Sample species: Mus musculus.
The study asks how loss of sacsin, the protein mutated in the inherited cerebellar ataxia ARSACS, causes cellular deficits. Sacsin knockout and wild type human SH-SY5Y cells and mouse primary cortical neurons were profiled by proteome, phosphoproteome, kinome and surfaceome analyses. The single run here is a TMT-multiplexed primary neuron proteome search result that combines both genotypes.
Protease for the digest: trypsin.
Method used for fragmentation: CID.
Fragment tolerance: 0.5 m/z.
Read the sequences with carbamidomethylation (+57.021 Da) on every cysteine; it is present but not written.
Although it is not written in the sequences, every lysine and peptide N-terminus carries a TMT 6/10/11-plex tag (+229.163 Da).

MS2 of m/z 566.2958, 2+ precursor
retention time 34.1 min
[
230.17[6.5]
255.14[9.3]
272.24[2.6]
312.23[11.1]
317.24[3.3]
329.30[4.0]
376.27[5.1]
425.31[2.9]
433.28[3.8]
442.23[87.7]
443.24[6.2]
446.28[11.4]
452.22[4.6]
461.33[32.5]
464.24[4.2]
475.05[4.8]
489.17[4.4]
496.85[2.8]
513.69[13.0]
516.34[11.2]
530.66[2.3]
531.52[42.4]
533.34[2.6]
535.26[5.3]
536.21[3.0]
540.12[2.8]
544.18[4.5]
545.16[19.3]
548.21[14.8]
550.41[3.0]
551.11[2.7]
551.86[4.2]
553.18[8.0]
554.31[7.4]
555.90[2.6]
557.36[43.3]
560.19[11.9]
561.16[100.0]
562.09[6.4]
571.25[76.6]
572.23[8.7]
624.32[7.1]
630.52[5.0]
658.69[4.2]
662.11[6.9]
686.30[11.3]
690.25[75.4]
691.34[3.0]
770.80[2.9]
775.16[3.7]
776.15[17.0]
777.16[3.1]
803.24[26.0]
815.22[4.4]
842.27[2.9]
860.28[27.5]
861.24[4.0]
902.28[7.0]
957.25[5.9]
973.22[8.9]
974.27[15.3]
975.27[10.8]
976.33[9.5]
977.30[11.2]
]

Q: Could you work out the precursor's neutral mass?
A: The expression (m/z − 1.00728) × 2 evaluates to 1130.577 Da.

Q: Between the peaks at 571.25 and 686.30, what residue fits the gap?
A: Gap 115.05: aspartate (D), residue mass 115.03.

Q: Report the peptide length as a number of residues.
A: Residue count: 8.

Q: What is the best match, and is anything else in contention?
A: SEDELGPR
Estimated probability: 99%
Alternative assignments: none in contention

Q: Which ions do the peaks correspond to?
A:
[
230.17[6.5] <n/a>
255.14[9.3] <y2-NH3>
272.24[2.6] <y2>
312.23[11.1] <n/a>
317.24[3.3] <b1>
329.30[4.0] <n/a>
376.27[5.1] <n/a>
425.31[2.9] <n/a>
433.28[3.8] <n/a>
442.23[87.7] <y4>
443.24[6.2] <y4 M+1>
446.28[11.4] <b2>
452.22[4.6] <n/a>
461.33[32.5] <n/a>
464.24[4.2] <n/a>
475.05[4.8] <n/a>
489.17[4.4] <n/a>
496.85[2.8] <n/a>
513.69[13.0] <n/a>
516.34[11.2] <n/a>
530.66[2.3] <n/a>
531.52[42.4] <n/a>
533.34[2.6] <a3>
535.26[5.3] <n/a>
536.21[3.0] <n/a>
540.12[2.8] <n/a>
544.18[4.5] <n/a>
545.16[19.3] <n/a>
548.21[14.8] <n/a>
550.41[3.0] <n/a>
551.11[2.7] <n/a>
551.86[4.2] <n/a>
553.18[8.0] <y5-H2O>
554.31[7.4] <n/a>
555.90[2.6] <n/a>
557.36[43.3] <precursor-H2O(2+)>
560.19[11.9] <n/a>
561.16[100.0] <b3>
562.09[6.4] <b3 M+1>
571.25[76.6] <y5>
572.23[8.7] <y5 M+1>
624.32[7.1] <n/a>
630.52[5.0] <n/a>
658.69[4.2] <n/a>
662.11[6.9] <n/a>
686.30[11.3] <y6>
690.25[75.4] <b4>
691.34[3.0] <b4 M+1>
770.80[2.9] <n/a>
775.16[3.7] <n/a>
776.15[17.0] <n/a>
777.16[3.1] <n/a>
803.24[26.0] <b5>
815.22[4.4] <n/a>
842.27[2.9] <b6-H2O>
860.28[27.5] <b6>
861.24[4.0] <b6 M+1>
902.28[7.0] <n/a>
957.25[5.9] <n/a>
973.22[8.9] <n/a>
974.27[15.3] <n/a>
975.27[10.8] <n/a>
976.33[9.5] <n/a>
977.30[11.2] <n/a>
]